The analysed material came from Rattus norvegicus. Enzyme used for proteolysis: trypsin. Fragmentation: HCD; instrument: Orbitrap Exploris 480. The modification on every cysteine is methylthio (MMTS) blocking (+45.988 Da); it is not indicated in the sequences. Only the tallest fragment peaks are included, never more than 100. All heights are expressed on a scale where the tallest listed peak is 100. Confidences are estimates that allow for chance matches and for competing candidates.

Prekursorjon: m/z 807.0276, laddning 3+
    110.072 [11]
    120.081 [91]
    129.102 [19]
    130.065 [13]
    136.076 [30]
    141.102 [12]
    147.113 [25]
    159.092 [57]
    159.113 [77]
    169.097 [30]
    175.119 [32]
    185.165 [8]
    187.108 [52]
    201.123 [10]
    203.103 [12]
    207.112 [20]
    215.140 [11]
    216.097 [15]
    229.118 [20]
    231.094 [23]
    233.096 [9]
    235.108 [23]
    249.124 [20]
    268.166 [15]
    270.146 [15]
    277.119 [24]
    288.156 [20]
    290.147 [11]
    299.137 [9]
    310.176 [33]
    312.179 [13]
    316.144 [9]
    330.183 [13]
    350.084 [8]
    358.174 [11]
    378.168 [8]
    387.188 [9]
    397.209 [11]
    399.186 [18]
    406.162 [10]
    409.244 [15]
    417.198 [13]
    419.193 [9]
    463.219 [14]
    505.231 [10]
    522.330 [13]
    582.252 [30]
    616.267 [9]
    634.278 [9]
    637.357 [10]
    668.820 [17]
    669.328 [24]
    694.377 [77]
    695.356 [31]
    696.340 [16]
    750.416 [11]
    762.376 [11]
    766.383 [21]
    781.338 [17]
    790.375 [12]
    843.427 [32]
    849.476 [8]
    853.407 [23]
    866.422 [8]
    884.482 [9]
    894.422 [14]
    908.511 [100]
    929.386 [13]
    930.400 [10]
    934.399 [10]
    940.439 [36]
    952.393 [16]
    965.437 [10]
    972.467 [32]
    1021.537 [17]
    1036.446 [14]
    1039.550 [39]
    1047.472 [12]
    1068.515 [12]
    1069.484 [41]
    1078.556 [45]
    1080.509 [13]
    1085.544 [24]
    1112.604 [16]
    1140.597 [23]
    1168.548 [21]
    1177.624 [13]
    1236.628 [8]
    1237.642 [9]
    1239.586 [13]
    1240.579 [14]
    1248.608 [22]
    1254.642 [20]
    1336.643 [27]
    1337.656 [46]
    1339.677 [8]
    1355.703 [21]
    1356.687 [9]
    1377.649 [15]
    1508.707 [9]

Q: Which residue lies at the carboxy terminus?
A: Residue: arginine (R).

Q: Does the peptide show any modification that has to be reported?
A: No, none.

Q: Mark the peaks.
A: 175.119 -> y1 | 312.179 -> y2 | 843.427 -> y7 | 972.467 -> y8 | 1085.544 -> y9 | 1248.608 -> y10 | 1377.649 -> y11 | 1508.707 -> y12 | 790.375 -> y13^2 | 929.386 -> y15^2 | 1036.446 -> y17^2 | 235.108 -> b2 | 463.219 -> b4 | 1068.515 -> y9-17 | 330.183 -> b3-18 | 207.112 -> a2 | 350.084 -> int CEA | 110.072 -> imm H | 120.081 -> imm F | 136.076 -> imm Y

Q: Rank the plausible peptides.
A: {"FSLDVCEAMEYLEGNNFVHR": "99%"}

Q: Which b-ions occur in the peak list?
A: b2 and b4.

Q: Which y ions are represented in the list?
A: y1, y2, y7, y8, y9, y10, y11, y12, y13, y15 and y17.